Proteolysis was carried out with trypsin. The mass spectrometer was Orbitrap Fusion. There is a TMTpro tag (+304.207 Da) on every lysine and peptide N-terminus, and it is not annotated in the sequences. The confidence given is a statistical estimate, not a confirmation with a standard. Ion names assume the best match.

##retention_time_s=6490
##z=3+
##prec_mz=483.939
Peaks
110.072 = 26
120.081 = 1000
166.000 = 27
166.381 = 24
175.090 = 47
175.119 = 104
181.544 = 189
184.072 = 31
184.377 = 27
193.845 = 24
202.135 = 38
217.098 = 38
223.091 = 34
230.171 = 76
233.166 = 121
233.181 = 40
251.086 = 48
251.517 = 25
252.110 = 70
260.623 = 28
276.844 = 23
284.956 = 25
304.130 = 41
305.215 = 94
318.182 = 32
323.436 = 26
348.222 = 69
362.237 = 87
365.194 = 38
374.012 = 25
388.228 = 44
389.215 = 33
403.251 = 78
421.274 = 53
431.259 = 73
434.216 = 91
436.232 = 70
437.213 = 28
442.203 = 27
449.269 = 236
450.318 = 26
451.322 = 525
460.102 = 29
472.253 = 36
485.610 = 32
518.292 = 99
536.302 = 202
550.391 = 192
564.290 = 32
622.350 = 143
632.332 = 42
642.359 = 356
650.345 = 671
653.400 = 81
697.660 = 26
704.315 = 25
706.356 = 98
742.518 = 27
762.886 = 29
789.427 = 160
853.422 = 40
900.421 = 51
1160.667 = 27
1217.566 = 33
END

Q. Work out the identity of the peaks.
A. 120.081 is imm F, 223.091 is int FC-CO, 251.086 is int FC, 305.215 is cleaved tag, 362.237 is b1, 421.274 is a2, 431.259 is b2-H2O, 449.269 is b2, 451.322 is y1, 518.292 is b3-H2O, 536.302 is b3, 550.391 is y2, 622.350 is a4, 632.332 is b4-H2O, 650.345 is b4, 653.400 is y3, 900.421 is b6

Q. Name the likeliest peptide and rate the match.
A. GSSNFCVK (confident, 99%)

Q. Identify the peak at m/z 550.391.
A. mz=550.391; ion=y2; description=the last 2 residues (VK), charge 1+

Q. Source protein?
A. S-adenosylhomocysteine hydrolase-like protein 1 (Ahcyl1, Q80SW1), residues 101 to 108.